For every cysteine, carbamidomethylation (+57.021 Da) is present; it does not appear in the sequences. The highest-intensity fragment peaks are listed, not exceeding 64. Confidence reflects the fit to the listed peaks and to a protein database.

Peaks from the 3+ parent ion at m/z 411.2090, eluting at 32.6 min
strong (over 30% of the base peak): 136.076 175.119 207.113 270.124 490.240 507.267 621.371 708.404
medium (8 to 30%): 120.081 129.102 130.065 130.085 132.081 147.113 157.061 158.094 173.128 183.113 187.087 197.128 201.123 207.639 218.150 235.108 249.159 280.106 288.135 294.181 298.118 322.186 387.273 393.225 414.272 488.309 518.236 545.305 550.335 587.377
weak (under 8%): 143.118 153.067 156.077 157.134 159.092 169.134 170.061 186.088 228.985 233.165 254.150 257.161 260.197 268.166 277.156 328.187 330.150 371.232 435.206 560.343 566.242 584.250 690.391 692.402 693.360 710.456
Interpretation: DLHSMYAPVAK - 90%
Mods: none | Theoretical neutral mass: 1230.6067 Da | Explained intensity: 18% | Bond coverage: 4 of 10 | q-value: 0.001 | Stretches of unproven order: D1-M5, Y6-A7, P8-V9
Peak labels: y1-H2O (129.102) | y1-NH3 (130.085) | immonium Y (136.076) | y1 (147.113) | a2 (201.123) | y4^2+ (207.639) | y2 (218.150) | y4 (414.272) | b5-H2O (566.242) | b5 (584.250)

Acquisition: Sample conditions: organism: Metallosphaera javensis and Candidatus Micrarchaeota ARM-1; material: whole cells; treatment: co-culture with symbiont ARM-1. The proteins underwent trypsin digestion. Instrument: Orbitrap Exploris 480; fragmentation: HCD.